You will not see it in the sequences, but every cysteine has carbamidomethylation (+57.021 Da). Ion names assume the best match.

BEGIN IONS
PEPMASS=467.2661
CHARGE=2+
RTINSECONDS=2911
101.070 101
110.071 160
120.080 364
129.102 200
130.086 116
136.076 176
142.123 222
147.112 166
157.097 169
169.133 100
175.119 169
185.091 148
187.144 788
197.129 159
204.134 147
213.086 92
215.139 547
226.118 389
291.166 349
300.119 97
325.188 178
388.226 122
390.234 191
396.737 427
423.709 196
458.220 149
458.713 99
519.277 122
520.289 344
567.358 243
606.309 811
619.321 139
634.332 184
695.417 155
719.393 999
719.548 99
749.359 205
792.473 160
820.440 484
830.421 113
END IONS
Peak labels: 129.102 -> y1-H2O; 130.086 -> y1-NH3; 147.112 -> y1; 187.144 -> a2; 197.129 -> b2-H2O; 204.134 -> y2; 215.139 -> b2; 291.166 -> y3; 390.234 -> y4; 519.277 -> y5; 606.309 -> y6; 719.393 -> y7; 820.440 -> y8
Proposed peptide: LTLSEVSGK
Probability correct: 50%
Could also be: LTISEVSGK (prob. 50%)

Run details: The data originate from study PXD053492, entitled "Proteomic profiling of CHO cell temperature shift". The specimen is from Cricetulus griseus. Experimental condition: strain: CHO-K1 (monoclonal antibody producing); material: cells; medium: SFM-II; treatment: 37 °C (no shift). Enzyme: trypsin. Measured on Orbitrap Eclipse (HCD).